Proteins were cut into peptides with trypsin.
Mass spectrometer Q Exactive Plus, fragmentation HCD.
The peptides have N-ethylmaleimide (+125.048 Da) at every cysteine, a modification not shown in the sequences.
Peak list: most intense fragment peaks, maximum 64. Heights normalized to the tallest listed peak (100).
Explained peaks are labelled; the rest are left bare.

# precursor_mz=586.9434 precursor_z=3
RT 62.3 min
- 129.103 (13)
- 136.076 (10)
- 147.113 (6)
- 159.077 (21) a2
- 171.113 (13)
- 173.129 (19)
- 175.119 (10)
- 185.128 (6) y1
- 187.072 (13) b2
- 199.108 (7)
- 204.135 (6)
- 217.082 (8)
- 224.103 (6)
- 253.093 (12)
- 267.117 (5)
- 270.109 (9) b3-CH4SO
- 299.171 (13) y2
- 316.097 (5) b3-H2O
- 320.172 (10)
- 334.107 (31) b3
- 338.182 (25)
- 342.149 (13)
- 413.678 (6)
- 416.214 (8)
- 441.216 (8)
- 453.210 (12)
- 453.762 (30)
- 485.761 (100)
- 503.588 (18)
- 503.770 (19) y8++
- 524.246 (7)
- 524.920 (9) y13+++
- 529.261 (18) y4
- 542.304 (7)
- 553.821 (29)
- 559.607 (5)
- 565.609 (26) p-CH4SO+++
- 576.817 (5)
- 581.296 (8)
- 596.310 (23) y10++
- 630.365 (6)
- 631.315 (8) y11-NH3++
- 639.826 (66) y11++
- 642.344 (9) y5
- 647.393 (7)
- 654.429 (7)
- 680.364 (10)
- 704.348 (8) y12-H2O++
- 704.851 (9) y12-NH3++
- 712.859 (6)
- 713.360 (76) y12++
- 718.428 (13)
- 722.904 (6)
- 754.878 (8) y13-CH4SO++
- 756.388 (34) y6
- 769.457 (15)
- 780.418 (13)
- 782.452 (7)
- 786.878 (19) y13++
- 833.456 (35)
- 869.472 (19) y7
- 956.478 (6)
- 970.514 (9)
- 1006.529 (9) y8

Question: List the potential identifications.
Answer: DAM(ox)FSGQHINITENR(+10)
Confidence: near certain, 99%
Also possible: none close